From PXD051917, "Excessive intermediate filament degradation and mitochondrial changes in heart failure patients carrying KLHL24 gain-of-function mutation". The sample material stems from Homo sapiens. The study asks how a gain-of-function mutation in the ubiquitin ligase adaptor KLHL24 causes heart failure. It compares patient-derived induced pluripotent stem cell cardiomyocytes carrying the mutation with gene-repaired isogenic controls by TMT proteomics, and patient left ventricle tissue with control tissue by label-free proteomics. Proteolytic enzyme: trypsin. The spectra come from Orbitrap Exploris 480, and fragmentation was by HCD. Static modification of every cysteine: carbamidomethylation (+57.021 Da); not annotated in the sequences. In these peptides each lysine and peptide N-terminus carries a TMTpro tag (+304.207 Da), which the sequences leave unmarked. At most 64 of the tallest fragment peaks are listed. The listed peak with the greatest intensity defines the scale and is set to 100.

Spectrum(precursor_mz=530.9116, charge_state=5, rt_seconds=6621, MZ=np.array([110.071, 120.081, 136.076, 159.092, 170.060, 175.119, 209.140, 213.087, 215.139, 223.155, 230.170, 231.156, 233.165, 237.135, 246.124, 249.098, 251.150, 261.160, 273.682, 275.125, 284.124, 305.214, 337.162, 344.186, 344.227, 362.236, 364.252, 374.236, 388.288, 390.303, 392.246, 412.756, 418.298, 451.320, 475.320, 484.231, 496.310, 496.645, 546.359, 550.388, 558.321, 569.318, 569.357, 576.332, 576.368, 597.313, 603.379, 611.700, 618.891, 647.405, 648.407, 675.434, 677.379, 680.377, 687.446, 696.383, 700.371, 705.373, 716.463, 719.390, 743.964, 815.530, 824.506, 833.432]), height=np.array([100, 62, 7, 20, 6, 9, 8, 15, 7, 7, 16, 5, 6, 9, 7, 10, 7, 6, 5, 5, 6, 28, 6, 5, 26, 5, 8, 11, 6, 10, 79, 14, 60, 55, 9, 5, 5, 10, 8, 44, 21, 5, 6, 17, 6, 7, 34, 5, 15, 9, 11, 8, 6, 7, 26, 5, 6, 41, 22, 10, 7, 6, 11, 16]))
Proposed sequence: SPSELFAQHIVTIVHHVK (99%)
Molecular formula: C110[13C]14H198N28[15N]4O31 | Calculated mass: 2649.5252 Da | Explained intensity: 64% | Bonds covered: 12 of 17 | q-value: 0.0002 | Source protein: Thyroid hormone receptor-associated protein 3 (THRAP3, Q9Y2W1) | Organism: Homo sapiens | Observed mass: 2649.522 Da | Residues the ladder does not order: P2-S3, F6-Q8, T12-V14
Peak annotations:
ion	m/z
y1	451.32
y2	550.39
y3	687.45
y3(2+)	344.23
y4	824.51
y4(2+)	412.76
y7(2+)	569.36
y8(2+)	618.89
y9(2+)	675.43
y10(2+)	743.96
y10(3+)	496.31
y13(3+)	611.70
b1	392.25
b3	576.33
b4	705.37
b3-H2O	558.32
a1	364.25
a4	677.38
VH-CO internal	209.14
TI internal	215.14
HI-CO internal	223.16
LF-CO internal	233.17
VH internal	237.14
HI internal	251.15
LF internal	261.16
HH internal	275.13
AQH internal	337.16
FAQH internal	484.23
immonium H	110.07
immonium F	120.08
intact tag	305.21